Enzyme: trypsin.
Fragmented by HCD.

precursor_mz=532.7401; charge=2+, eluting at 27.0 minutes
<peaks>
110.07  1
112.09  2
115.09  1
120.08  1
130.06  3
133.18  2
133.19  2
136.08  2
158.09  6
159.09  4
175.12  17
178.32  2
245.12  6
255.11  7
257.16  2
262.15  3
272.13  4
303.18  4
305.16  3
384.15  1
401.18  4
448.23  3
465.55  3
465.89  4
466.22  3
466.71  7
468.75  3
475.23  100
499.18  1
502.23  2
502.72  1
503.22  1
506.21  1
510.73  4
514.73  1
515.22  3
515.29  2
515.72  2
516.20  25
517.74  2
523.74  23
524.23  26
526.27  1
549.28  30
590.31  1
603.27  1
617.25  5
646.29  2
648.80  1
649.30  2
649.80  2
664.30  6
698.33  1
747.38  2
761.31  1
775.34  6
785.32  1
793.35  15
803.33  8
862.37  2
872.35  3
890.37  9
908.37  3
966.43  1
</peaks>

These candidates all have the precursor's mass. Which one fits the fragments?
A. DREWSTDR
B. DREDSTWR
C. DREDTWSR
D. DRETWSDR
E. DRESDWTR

Best fit: C

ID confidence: very high, 99%
Matched peaks: 175.12 -> y1 +R | 262.15 -> y2 +S | 448.23 -> y3 +W | 549.28 -> y4 +T | 664.30 -> y5 +D | 793.35 -> y6 +E | 475.23 -> y7(2+) +R | 272.13 -> b2 +DR | 401.18 -> b3 +E | 516.20 -> b4 +D | 617.25 -> b5 +T | 803.33 -> b6 +W | 890.37 -> b7 +S | 158.09 -> y1-NH3 | 245.12 -> y2-NH3 | 646.29 -> y5-H2O | 775.34 -> y6-H2O | 466.22 -> y7-H2O(2+) | 466.71 -> y7-NH3(2+) | 255.11 -> b2-NH3 | 384.15 -> b3-NH3 | 499.18 -> b4-NH3 | 785.32 -> b6-H2O | 872.35 -> b7-H2O | 862.37 -> a7 | 523.74 -> p-H2O(2+) | 524.23 -> p-NH3(2+) | 502.23 -> int(REDT) | 112.09 -> immonium R-NH3 | 159.09 -> immonium W